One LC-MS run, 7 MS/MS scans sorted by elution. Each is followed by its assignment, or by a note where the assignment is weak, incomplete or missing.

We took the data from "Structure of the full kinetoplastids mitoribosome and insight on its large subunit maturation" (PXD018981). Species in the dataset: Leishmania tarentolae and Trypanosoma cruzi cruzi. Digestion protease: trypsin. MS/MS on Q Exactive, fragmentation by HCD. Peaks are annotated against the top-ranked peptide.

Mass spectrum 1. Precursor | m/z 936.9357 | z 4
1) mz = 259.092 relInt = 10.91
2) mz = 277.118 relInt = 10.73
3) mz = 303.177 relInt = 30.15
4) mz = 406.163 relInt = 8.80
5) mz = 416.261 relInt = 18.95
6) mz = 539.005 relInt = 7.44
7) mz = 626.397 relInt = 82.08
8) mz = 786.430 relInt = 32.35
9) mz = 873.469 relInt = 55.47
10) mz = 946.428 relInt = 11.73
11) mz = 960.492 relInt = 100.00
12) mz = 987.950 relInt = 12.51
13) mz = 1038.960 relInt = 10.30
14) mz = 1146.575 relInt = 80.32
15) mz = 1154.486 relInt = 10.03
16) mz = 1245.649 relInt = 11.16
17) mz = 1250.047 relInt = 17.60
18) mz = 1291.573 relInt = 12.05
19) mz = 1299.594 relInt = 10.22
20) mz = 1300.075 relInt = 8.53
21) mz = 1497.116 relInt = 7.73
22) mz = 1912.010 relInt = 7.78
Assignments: y2 +QR = 303.18; y3 +I = 416.26; y5 +PI = 626.40; y6 +C[Carbamidomethyl] = 786.43; y7 +S = 873.47; y8 +S = 960.49; y9 +W = 1146.58; y10 +V = 1245.65; b9 = 1154.49; b10 +H = 1291.57; b16++ = 946.43; b21++ = 1250.05; b22++ +V = 1299.59; b17-H2O++ = 987.95; b18-NH3++ = 1038.96; int EE = 259.09; int FE = 277.12; int FEE = 406.16
Proposed sequence: LHC[Carbamidomethyl]YHLSQDHPSDVTTTTFEEVWSSC[Carbamidomethyl]PIIQR picked at isotope +1
ID confidence: 0.90
Lower-ranked matches: none in contention

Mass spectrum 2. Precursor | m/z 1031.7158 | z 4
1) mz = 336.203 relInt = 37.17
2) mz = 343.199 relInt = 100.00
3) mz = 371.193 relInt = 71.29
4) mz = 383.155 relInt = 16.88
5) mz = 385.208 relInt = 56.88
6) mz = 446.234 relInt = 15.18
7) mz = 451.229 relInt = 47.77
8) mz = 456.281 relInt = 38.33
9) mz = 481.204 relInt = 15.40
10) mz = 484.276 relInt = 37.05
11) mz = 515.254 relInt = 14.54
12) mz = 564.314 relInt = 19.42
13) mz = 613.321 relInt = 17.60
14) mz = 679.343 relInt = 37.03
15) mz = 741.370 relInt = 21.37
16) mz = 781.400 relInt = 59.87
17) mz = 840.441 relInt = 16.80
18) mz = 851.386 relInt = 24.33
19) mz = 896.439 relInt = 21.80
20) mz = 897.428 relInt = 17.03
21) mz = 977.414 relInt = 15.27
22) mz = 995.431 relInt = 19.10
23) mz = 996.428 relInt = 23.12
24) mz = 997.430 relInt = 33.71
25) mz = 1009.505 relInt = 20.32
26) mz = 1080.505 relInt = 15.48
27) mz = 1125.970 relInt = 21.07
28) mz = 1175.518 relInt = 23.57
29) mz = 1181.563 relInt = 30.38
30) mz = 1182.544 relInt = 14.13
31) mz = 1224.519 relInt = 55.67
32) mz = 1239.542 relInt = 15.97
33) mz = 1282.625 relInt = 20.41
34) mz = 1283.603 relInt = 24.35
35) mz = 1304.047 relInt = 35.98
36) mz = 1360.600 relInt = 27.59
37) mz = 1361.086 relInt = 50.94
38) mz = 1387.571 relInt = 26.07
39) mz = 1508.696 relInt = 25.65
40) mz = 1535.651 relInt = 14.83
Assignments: y5 = 781.40; y6 +D = 896.44; y7 +I = 1009.51; y9 +GD = 1181.56; y10 +T = 1282.63; y12 +PE = 1508.70; b3 +VVH = 336.20; b4 +D = 451.23; b5 +L = 564.31; b6 +D = 679.34; b8 +GD = 851.39; b10 +GS = 995.43; b12 +ND = 1224.52; b13 +Y = 1387.57; b10-H2O = 977.41; int HDLD = 481.20; b10 isotope = 996.43; b10 2nd isotope = 997.43
Proposed sequence: VVHDLDGDGSNDYFMGLNWHVQNPETGDIDWRYEK picked at isotope +2
ID confidence: 0.80
Lower-ranked matches: none in contention

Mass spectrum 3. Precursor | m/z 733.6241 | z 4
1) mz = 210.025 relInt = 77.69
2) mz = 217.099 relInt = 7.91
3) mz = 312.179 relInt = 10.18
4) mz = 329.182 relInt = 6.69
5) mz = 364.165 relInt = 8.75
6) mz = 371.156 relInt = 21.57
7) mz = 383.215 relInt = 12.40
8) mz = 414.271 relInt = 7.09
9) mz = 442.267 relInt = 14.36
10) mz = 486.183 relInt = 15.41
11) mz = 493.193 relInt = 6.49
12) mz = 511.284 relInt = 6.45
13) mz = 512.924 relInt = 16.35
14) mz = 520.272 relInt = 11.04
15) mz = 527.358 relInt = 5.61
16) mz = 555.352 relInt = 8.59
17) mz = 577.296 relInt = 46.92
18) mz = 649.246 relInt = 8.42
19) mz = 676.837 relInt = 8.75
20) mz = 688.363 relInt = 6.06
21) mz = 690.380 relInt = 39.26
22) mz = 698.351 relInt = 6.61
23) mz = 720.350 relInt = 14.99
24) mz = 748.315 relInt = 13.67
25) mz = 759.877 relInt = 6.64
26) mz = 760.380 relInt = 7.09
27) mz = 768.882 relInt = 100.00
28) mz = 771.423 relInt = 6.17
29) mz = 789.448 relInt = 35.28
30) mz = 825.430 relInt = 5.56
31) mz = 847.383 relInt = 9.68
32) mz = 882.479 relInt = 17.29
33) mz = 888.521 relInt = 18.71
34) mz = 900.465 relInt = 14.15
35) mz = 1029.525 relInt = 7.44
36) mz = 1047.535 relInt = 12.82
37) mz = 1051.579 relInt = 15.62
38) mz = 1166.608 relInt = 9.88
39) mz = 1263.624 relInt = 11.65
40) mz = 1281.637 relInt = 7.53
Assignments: y2 +HR = 312.18; y3 +A = 383.22; y4 +H = 520.27; y5 +G = 577.30; y6 +L = 690.38; y7 +V = 789.45; y8 +V = 888.52; y9 +Y = 1051.58; y10 +D = 1166.61; y12++ +AD = 676.84; y13++ +S = 720.35; y14++ +P = 768.88; y14+++ = 512.92; y15++ +I = 825.43; b4 = 329.18; b5 +I = 442.27; b6 +L = 555.35; b8 +SE = 771.42; b9 +E = 900.47; b10 +F = 1047.54; b12 +FS = 1281.64; y14-H2O++ = 759.88; b10-H2O = 1029.53; b12-H2O = 1263.62; a5 = 414.27; a6 = 527.36; int PSAD = 371.16; int PSADD = 486.18; int SEEF = 493.19; int PSADDY = 649.25; y14-H2O++ isotope = 760.38
Proposed sequence: LASGILSEEFFSIPSADDYVVLGHAHR picked at isotope +1
ID confidence: 0.99
Lower-ranked matches: none in contention

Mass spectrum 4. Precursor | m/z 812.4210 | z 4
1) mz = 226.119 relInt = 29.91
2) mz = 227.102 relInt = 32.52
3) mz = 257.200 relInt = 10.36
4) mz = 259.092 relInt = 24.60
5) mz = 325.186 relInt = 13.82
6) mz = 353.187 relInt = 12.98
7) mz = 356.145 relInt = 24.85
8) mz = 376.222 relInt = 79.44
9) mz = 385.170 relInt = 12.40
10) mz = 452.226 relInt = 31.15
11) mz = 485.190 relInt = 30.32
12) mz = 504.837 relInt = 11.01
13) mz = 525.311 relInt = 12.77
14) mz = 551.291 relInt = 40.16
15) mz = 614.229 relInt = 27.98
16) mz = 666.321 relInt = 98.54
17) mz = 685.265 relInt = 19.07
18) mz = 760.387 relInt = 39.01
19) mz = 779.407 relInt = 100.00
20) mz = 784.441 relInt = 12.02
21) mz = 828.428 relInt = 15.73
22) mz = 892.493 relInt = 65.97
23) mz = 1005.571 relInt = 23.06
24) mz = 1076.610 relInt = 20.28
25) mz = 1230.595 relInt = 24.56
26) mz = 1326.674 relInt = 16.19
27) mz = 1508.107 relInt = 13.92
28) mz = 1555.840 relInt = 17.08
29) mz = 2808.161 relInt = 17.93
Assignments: y3 +YNR = 452.23; y4 +V = 551.29; y5 +D = 666.32; y6 +L = 779.41; y7 +I = 892.49; y8 +L = 1005.57; y9 +A = 1076.61; b7 = 784.44; b14 = 1555.84; b12-NH3 = 1326.67; int PE = 227.10; int EE = 259.09; int PEE = 356.15; int PEEE = 485.19; int PEEEE = 614.23; int PEEEEA = 685.27
Proposed sequence: KTPAC[Carbamidomethyl]LLANKMDLVPEEEEALILDVYNR picked at isotope +2
ID confidence: 0.90
Lower-ranked matches: none in contention

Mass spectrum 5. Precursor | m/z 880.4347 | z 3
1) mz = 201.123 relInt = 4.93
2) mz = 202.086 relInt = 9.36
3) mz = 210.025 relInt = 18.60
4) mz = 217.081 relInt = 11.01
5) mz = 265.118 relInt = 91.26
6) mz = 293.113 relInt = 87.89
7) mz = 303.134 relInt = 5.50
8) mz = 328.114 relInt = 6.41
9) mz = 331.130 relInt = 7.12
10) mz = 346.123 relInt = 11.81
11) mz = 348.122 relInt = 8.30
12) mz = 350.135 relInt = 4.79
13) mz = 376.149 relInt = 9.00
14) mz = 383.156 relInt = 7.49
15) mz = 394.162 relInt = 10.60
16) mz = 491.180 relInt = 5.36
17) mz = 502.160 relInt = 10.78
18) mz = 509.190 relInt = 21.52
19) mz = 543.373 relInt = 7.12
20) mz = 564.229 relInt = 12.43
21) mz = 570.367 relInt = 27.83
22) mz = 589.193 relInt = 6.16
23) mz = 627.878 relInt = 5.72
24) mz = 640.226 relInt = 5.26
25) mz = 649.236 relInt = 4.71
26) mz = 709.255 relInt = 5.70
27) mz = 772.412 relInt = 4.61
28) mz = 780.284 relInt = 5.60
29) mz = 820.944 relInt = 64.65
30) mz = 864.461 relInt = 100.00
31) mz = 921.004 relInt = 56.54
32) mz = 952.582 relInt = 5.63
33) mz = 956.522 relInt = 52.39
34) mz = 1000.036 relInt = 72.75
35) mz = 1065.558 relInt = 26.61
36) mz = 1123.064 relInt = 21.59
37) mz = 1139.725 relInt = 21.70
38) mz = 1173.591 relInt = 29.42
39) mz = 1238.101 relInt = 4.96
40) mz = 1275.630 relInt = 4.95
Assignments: y4 = 543.37; y10 = 1139.73; y10++ = 570.37; y11++ +D = 627.88; y13++ +C[Carbamidomethyl]E = 772.41; y14++ +P = 820.94; y15++ +S = 864.46; y16++ +L = 921.00; y17++ +A = 956.52; y18++ +S = 1000.04; y19++ +M = 1065.56; y20++ +D = 1123.06; y21++ +T = 1173.59; y22++ +E = 1238.10; b2 +YE = 293.11; b3 +T = 394.16; b4 +D = 509.19; b5 +M = 640.23; y8-NH3 = 952.58; b3-H2O = 376.15; b4-H2O = 491.18; b6-H2O = 709.26; b7-H2O = 780.28; a2 = 265.12; int LS = 201.12; int TD = 217.08; int ETD-H2O = 328.11; int ETD = 346.12; int TDM = 348.12; int PC[Carbamidomethyl]ED = 502.16
Proposed sequence: YETDMSALSPC[Carbamidomethyl]EDGILALEVLRR picked at isotope +1
ID confidence: 0.99
Lower-ranked matches: none in contention

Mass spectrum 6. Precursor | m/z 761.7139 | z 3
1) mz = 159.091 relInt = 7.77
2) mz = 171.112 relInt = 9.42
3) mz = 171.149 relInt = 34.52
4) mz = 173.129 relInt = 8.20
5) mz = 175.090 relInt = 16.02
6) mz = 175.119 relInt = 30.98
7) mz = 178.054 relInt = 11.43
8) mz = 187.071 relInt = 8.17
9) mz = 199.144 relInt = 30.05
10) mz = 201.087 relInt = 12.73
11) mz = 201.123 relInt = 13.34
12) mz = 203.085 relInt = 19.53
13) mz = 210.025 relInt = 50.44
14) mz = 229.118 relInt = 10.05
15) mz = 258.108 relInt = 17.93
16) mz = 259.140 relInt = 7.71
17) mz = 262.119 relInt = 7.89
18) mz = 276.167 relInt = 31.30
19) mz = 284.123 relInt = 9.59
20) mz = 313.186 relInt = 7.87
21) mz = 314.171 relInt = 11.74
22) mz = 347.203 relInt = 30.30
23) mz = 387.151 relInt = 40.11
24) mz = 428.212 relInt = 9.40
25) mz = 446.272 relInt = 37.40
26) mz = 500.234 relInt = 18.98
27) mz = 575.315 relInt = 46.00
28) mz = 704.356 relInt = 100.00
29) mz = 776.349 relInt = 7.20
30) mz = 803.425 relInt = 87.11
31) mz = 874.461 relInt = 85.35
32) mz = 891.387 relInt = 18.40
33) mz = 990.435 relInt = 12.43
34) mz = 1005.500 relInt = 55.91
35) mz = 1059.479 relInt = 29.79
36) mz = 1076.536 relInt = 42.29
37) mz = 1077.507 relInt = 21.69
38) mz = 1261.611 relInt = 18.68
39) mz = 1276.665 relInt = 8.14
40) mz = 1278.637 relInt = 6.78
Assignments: y1 +R = 175.12; y2 +T = 276.17; y3 +A = 347.20; y4 +V = 446.27; y5 +E = 575.32; y6 +E = 704.36; y7 +V = 803.43; y8 +A = 874.46; b2 +VV = 199.14; b3 +N = 313.19; b4 +D = 428.21; b7 +YGQ = 776.35; b8 +D = 891.39; b12 = 1261.61; y2-NH3 = 259.14; b10-H2O = 1059.48; a2 = 171.15; int AV = 171.11; int SL-CO = 173.13; int SL = 201.12; int VE = 229.12
Proposed sequence: VVNDYGQDVSLAM[Oxidation]AVEEVATR picked at isotope +1
ID confidence: 0.90
Lower-ranked matches: none in contention

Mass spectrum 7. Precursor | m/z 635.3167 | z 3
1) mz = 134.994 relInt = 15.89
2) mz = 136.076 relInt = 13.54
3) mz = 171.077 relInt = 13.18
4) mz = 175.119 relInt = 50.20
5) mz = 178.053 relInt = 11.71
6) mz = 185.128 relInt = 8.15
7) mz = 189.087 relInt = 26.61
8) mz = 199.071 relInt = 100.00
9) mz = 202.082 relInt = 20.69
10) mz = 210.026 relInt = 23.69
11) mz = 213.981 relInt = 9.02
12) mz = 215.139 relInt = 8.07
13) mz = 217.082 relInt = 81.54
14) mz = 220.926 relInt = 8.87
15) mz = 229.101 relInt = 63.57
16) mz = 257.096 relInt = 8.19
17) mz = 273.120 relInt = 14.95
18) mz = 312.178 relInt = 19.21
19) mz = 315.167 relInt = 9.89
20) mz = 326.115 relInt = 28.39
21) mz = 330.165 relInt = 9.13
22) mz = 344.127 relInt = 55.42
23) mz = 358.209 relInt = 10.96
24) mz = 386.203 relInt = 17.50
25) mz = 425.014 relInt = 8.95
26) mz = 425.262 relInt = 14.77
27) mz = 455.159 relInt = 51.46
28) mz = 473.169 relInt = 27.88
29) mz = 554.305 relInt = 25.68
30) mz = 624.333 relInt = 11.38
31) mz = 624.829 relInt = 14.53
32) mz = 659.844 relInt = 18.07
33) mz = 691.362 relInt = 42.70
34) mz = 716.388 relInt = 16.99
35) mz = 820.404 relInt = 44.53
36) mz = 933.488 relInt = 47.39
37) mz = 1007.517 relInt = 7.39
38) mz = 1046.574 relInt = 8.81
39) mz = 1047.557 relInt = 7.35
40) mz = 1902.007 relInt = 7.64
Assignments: y1 +R = 175.12; y2 +H = 312.18; y3 +I = 425.26; y4 +E = 554.31; y5 +H = 691.36; y6 +E = 820.40; y7 +L = 933.49; y8 +L = 1046.57; y10++ +SN = 624.33; y11++ +A = 659.84; y12++ +L = 716.39; b2 +C[Pyro-carbamidomethyl]L = 257.10; b3 +S = 344.13; b4 +E = 473.17; b3-H2O = 326.12; b4-H2O = 455.16; a2 = 229.10; int LA = 185.13; int SE-CO = 189.09; int SE-H2O = 199.07; int SN = 202.08; int SE = 217.08; int ASN = 273.12; int SNL = 315.17; int LSE = 330.17; int LASN = 386.20; y10++ isotope = 624.83
Proposed sequence: C[Pyro-carbamidomethyl]LSELASNLLEHEIHR
ID confidence: 0.75
Lower-ranked matches: none in contention